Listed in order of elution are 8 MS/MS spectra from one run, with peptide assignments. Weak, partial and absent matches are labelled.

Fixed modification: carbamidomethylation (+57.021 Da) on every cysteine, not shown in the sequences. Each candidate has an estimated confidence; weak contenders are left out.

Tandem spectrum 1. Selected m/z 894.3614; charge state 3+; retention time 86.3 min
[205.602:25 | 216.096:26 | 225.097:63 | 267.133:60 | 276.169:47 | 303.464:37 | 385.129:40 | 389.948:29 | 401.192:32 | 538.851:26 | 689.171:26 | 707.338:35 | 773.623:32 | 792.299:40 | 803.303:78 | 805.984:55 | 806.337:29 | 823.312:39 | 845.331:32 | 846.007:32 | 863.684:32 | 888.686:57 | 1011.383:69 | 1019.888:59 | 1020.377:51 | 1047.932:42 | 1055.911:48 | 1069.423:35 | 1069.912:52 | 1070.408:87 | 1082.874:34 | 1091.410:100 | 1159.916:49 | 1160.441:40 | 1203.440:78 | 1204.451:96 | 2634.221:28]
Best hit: FKSHCFYQPTAETCENVYNTF + a calcium ion in place of two protons (+37.947 Da) (site open)
Certainty: uncertain
Lower-ranked matches: none in contention
Peaks accounted for: y2 +TF 267.133 | y18³⁺ 773.623 | b2 +FK 276.169 | b16²⁺ 1019.888 | b17²⁺ +V 1069.423 | b16-NH3²⁺ 1011.383 | p-NH3³⁺ 888.686 | internal-SHC 385.129

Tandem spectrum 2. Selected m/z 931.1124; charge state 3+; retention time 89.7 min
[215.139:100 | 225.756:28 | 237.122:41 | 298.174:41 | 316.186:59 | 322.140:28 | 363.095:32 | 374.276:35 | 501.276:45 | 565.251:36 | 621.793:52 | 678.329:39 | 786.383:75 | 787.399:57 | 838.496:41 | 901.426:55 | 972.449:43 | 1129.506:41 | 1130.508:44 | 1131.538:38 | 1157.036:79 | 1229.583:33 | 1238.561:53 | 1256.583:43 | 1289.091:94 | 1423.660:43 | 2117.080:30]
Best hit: TITYGLDQDAVGISSSDQNLSDDVKK, carrying a sodium ion in place of a proton (+21.982 Da) at an undetermined site
Certainty: uncertain
Lower-ranked matches: none in contention
Peaks accounted for: y3 +VKK 374.276 | y22²⁺ 1157.036 | y23²⁺ +Y 1238.561 | y24²⁺ +T 1289.091 | b2 +TI 215.139 | b3 +T 316.186 | b12 1256.583 | y23-H2O²⁺ 1229.583 | b3-H2O 298.174 | internal-TYG 322.140

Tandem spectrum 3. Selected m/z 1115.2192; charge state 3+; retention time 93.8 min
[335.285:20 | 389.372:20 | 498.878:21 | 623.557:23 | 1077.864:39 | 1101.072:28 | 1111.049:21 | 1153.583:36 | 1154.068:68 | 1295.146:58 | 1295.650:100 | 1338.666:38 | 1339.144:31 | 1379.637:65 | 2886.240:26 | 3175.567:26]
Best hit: ASYGSSLSPSVPQGAVFQAKPPGCTITAYQSGK via the M+2 peak
Certainty: uncertain
Lower-ranked matches: none in contention
Peaks accounted for: y13 1379.637 | y22²⁺ 1153.583 | y25²⁺ +PSV 1295.146 | y26²⁺ +S 1338.666 | y25²⁺ iso1 1295.650

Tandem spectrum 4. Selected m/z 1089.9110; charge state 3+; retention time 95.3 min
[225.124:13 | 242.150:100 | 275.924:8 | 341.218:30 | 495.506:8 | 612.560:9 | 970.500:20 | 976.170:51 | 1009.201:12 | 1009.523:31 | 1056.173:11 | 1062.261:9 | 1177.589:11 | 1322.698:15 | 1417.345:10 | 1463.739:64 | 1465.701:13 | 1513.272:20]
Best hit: QLVELYPESKVIILSIHDDEN(+0.98)YVTHALK
Certainty: uncertain
Lower-ranked matches: QLVELYPESKVIILSIHDDENYVTHALK via the M+1 peak - outside chance
The 1 Da shift has two readings: isotope or deamidation.
Peaks accounted for, taking the likeliest candidate: y26³⁺ 1009.523 | b2 +QL 242.150 | b3 +V 341.218 | b2-NH3 225.124

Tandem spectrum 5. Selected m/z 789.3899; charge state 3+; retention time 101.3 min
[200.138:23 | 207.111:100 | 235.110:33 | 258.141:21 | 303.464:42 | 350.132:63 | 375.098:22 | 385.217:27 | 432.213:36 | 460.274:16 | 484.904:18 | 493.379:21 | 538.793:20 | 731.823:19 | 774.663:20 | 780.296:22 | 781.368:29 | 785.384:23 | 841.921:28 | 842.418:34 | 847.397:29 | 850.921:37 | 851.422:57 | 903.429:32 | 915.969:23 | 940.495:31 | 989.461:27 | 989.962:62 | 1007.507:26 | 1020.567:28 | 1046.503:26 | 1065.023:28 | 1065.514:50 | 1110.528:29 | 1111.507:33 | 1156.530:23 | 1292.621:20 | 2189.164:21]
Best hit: unknown

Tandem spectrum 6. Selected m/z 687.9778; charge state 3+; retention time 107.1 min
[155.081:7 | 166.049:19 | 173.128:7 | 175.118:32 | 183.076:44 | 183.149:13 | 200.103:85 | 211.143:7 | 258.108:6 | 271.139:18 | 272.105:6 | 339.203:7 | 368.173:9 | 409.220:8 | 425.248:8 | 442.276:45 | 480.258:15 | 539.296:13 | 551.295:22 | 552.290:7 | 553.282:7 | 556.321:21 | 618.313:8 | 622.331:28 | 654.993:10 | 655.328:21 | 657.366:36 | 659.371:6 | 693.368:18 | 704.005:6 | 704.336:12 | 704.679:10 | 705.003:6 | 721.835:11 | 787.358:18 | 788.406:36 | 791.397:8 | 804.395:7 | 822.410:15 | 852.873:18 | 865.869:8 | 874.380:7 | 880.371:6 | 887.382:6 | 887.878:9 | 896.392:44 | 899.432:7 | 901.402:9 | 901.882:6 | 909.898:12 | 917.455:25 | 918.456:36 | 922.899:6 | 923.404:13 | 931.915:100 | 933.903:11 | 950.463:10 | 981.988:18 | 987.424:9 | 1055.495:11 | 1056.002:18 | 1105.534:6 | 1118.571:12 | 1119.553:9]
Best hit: AQASMMTMASLEMTNPAVR + a sodium ion in place of a proton (+21.982 Da) (site open)
Certainty: probable
Lower-ranked matches: none in contention
Organism: Bacillus atrophaeus
Peaks accounted for: y1 +R 175.118 | y4 +PAV 442.276 | y5 +N 556.321 | y6 +T 657.366 | y7 +M 788.406 | y13²⁺ 721.835 | y14²⁺ +M 787.358 | y15²⁺ +M 852.873 | y16²⁺ +S 896.392 | y17²⁺ +A 931.915 | b2 +AQ 200.103 | b3 +A 271.139 | y4-NH3 425.248 | y5-NH3 539.296 | y16-H2O²⁺ 887.382 | y16-NH3²⁺ 887.878 | y17-H2O²⁺ 922.899 | y17-NH3²⁺ 923.404 | y18-NH3²⁺ 987.424 | b2-NH3 183.076

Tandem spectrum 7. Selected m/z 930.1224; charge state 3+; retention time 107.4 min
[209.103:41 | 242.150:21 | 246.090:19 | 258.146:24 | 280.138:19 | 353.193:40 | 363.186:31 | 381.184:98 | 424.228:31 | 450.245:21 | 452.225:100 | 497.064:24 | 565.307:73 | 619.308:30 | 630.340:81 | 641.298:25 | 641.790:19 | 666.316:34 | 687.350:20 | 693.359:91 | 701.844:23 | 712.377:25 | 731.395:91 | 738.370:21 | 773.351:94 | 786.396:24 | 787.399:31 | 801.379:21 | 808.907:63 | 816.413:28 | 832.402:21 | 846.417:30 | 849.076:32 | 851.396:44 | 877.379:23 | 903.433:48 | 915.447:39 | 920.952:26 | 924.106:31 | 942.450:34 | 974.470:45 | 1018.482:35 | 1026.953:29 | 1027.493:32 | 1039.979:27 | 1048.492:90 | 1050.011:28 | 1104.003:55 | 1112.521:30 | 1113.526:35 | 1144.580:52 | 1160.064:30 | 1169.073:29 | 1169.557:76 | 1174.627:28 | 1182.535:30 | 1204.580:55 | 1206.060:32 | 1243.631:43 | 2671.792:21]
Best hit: TAAHAIQPDIAFGVDVGIAGDTPGISEK with a potassium ion in place of a proton (+37.956 Da); the site is not settled
Certainty: probable
Lower-ranked matches: none in contention
Organism: Bacillus atrophaeus
Peaks accounted for: y3 +SEK 363.186 | y6 +PGI 630.340 | y7 +T 731.395 | y8 +D 846.417 | y9 +G 903.433 | y10 +A 974.470 | y12 +GI 1144.580 | y13 +V 1243.631 | y19²⁺ 942.450 | y21²⁺ +PD 1048.492 | y22²⁺ +Q 1112.521 | y23²⁺ +I 1169.073 | y24²⁺ +A 1204.580 | y25³⁺ +H 849.076 | b4 381.184 | b5 +A 452.225 | b6 +I 565.307 | b7 +Q 693.359 | b15²⁺ 773.351 | b17²⁺ +VG 851.396 | y2-H2O 258.146 | y21-NH3²⁺ 1039.979 | y22-NH3²⁺ 1104.003 | y23-H2O²⁺ 1160.064 | a4 353.193 | a5 424.228 | p-H2O³⁺ 924.106 | internal-AH 209.103 | internal-AAH 280.138 | internal-HAIQ 450.245

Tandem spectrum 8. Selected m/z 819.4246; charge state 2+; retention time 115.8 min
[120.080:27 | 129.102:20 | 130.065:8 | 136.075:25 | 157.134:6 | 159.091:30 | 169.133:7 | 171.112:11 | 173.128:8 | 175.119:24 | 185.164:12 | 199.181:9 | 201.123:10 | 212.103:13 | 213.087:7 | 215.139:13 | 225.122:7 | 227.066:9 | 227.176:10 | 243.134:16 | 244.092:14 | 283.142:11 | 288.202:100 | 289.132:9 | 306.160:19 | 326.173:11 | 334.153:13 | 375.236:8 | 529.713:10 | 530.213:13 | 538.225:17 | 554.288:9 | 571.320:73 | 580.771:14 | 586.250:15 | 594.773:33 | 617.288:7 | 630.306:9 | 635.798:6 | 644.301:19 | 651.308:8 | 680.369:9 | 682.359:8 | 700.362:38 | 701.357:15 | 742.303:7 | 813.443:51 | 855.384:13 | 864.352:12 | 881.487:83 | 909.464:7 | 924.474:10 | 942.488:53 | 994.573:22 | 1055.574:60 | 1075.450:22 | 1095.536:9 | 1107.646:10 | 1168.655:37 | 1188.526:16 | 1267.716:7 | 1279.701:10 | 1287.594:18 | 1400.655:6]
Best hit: DQNGDLLPYFVTVR via the M+1 peak
Certainty: probable
Lower-ranked matches: none in contention
Elemental formula: C74H113N19O23
Explained intensity: 19%
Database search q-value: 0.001
Organism: Bacillus atrophaeus
Residues whose order the peaks leave open: D1-Q2, G4-D5, P8-V11, T12-V13
Peaks accounted for: y1 +R 175.119 | y3 +TV 375.236 | y7 881.487 | y8 +L 994.573 | y9 +L 1107.646 | y11 +GD 1279.701 | b2 +DQ 244.092 | b2-NH3 227.066 | imm(F) 120.080 | imm(Y) 136.075

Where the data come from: The biological source of the sample is Bacillus atrophaeus ATCC 9372. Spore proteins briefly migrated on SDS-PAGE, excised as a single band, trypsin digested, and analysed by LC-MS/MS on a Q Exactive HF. Sample conditions: strain: ATCC 9372; material: spores; extract: SDS-PAGE single band, trypsin digest. Proteins were proteolysed with trypsin. Data were collected on Q Exactive HF.